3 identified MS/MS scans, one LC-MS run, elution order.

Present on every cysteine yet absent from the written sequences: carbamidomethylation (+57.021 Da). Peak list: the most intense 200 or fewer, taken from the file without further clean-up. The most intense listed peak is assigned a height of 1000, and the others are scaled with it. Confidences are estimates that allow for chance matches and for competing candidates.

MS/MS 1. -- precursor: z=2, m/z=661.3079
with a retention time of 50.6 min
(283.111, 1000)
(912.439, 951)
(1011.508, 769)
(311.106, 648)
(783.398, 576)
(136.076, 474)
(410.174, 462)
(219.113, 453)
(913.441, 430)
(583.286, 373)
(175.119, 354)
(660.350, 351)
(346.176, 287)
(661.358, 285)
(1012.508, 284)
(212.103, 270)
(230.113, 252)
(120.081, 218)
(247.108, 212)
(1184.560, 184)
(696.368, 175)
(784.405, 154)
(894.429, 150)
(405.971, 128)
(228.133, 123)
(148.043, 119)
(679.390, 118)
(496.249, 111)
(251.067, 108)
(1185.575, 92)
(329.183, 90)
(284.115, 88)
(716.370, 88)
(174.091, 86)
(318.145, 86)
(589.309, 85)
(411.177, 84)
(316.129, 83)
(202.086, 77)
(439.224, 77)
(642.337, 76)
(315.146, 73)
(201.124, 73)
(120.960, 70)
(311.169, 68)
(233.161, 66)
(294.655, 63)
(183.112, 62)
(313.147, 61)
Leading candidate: M[+15.9949]YVESLSSYAR (0.98)
Labelled peaks: {"175.119": "y1", "496.249": "y4", "583.286": "y5", "696.368": "y6", "783.398": "y7", "912.439": "y8", "1011.508": "y9", "311.106": "b2", "410.174": "b3", "894.429": "y8-H2O", "247.108": "b2-CH4SO", "346.176": "b3-CH4SO", "283.111": "a2", "183.112": "int. SL-H2O", "201.124": "int. SL", "136.076": "immonium Y", "284.115": "a2 13C", "411.177": "b3 13C", "784.405": "y7 13C", "913.441": "y8 13C", "1012.508": "y9 13C"}

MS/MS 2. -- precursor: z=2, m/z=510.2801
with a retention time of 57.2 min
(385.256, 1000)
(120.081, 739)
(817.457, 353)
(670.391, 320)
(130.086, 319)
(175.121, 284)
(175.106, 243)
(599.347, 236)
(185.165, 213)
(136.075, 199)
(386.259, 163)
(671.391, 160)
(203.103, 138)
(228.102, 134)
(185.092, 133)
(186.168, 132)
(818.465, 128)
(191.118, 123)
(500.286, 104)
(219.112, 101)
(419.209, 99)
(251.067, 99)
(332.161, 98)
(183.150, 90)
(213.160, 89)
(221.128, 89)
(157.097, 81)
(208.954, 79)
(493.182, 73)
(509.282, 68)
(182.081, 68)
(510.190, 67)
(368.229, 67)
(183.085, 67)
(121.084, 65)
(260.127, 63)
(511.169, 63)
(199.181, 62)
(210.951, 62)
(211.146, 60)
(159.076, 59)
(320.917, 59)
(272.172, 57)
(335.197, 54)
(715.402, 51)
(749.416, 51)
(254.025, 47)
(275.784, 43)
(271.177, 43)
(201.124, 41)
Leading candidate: TTFAVDPLR (0.95)
Labelled peaks: {"175.121": "y1", "385.256": "y3", "500.286": "y4", "599.347": "y5", "670.391": "y6", "817.457": "y7", "203.103": "b2", "271.177": "y2-NH3", "368.229": "y3-NH3", "185.092": "b2-H2O", "332.161": "b3-H2O", "175.106": "a2", "183.150": "int. PL-CO", "191.118": "int. FA-CO", "211.146": "int. PL", "219.112": "int. FA", "120.081": "immonium F", "121.084": "immonium F 13C", "386.259": "y3 13C", "671.391": "y6 13C", "818.465": "y7 13C"}

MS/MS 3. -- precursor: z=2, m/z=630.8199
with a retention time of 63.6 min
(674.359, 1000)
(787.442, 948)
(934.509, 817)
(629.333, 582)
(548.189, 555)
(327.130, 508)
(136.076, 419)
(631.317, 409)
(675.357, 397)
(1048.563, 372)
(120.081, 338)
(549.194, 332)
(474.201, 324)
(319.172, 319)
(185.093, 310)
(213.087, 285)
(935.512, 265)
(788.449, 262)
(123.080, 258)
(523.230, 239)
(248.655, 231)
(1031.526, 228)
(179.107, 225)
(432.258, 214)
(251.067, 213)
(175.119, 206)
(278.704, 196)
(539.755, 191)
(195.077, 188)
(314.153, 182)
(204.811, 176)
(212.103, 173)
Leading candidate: DPNFINQLSGR (0.99)
Labelled peaks: {"175.119": "y1", "319.172": "y3", "432.258": "y4", "674.359": "y6", "787.442": "y7", "934.509": "y8", "1048.563": "y9", "213.087": "b2", "327.130": "b3", "474.201": "b4", "1031.526": "y9-NH3", "195.077": "b2-H2O", "185.093": "a2", "212.103": "int. PN", "120.081": "immonium F", "675.357": "y6 13C", "788.449": "y7 13C", "935.512": "y8 13C"}

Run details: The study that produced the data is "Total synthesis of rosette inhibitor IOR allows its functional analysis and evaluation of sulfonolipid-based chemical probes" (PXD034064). Proteins were cut into peptides with trypsin.